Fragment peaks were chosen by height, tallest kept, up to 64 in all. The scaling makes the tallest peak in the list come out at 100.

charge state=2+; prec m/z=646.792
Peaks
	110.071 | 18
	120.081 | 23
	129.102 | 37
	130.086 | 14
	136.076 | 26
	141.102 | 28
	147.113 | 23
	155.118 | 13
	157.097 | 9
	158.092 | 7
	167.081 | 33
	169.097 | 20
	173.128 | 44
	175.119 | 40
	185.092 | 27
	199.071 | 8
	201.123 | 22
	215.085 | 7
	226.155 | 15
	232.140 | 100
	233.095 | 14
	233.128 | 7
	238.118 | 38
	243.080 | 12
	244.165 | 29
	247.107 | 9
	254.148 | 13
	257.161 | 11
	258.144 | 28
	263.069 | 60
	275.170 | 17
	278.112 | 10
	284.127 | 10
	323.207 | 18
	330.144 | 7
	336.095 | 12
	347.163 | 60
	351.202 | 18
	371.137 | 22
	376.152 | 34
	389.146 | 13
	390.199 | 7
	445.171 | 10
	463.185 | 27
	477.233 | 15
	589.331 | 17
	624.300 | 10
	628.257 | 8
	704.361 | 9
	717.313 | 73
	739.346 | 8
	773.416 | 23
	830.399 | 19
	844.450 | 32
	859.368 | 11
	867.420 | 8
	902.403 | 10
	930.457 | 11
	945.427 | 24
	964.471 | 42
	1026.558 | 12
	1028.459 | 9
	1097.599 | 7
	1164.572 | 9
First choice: SLM[Oxidation]DIAPSDN[Deamidated]GR
How sure: confident, 99%
Modified residues: oxidation on M3 and deamidation on N10
Elemental formula: C51H85N15O22S
Intensity explained: 35%
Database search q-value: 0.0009
Protein match: DNA topoisomerase 2 (LOC118272495, A0A2H1VFE3)
Location: 1228-1239
Species: Spodoptera frugiperda
Measured neutral mass: 1291.569 Da
Order taken from the database: S1-L2, A6-D9
Fragment annotation: y_1-17 (158.092), a_2 (173.128), y_1 (175.119), b_2 (201.123), y_2 (232.140), b_3-18 (330.144), y_3 (347.163), int LM[Oxidation]D (376.152), b_4-18 (445.171), b_4 (463.185), y_7 (717.313), y_8 (830.399), y_9 (945.427), y_10-64 (1028.459)

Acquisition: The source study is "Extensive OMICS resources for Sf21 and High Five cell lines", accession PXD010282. Species in the dataset: Spodoptera frugiperda and Trichoplusia ni. Sample conditions: strain: Sf21; material: cells; extract: tryptic peptides, high pH reversed-phase prefractionated; method: MaxQuant Andromeda peak list, HCD FTMS. Proteolytic enzyme: trypsin. Processing: isotope clusters collapsed and converted to charge 1; other peaks left as measured.